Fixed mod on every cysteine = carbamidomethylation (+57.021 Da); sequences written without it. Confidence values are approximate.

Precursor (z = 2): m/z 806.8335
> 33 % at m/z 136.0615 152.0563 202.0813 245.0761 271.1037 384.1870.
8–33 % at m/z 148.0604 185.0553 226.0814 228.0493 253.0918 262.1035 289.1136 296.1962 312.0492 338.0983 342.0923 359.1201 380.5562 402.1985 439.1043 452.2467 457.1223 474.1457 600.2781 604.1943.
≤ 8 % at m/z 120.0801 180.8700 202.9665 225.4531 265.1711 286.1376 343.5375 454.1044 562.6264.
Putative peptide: NSSLLSFDNEDENE [strong, 90%]
Chemical formula: C65H97N17O31 | Precursor mass error: -0.7 ppm | Bonds covered: 5 of 13 | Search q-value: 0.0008
Assignments:
y1 148.0604
y2 262.1035
b2 202.0813
b3 289.1136
b4 402.1985
y2-NH3 245.0761
b2-NH3 185.0553
b3-H2O 271.1037
b4-H2O 384.1870
int(DNE) 359.1201
int(DNED) 474.1457
imm(F) 120.0801

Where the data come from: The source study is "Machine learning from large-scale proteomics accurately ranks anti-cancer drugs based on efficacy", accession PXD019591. Species sampled: Homo sapiens. The sample: material: cancer cell line. The peptides result from digestion with trypsin. Mass spectrometer used: Q Exactive Plus.